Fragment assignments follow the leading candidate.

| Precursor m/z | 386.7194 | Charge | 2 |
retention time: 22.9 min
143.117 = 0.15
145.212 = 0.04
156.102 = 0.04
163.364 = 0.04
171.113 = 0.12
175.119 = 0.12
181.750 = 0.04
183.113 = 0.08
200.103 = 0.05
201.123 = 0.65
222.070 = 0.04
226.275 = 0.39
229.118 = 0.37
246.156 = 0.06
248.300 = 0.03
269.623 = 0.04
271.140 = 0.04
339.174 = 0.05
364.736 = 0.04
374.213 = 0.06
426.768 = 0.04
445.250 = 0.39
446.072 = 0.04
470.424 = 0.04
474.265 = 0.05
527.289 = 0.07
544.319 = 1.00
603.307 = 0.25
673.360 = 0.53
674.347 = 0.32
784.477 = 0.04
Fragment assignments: y1 at 175.12, y2 at 246.16, y3 at 374.21, y4 at 445.25, y5 at 544.32, y6 at 673.36, b2 at 229.12, a2 at 201.12, VA-CO internal at 143.12, VA internal at 171.11, AQ internal at 200.10, AQA internal at 271.14
Rank 1: VEVAQAR
Reliability: 99%
Modifications: none
Elemental formula: C32H57N11O11
Calculated monoisotopic mass: 771.4239 Da
Matched intensity: 68%
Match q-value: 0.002
Precursor neutral mass: 771.424 Da
Stretches of unproven order: none

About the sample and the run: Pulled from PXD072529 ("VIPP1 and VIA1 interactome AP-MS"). Organisms in this study: Synechocystis sp. PCC 6803 and Chlamydomonas reinhardtii. Conditions of this sample: extract: co-immunoprecipitation eluate, in-gel trypsin digest. The protease here was trypsin. Fragmentation by HCD.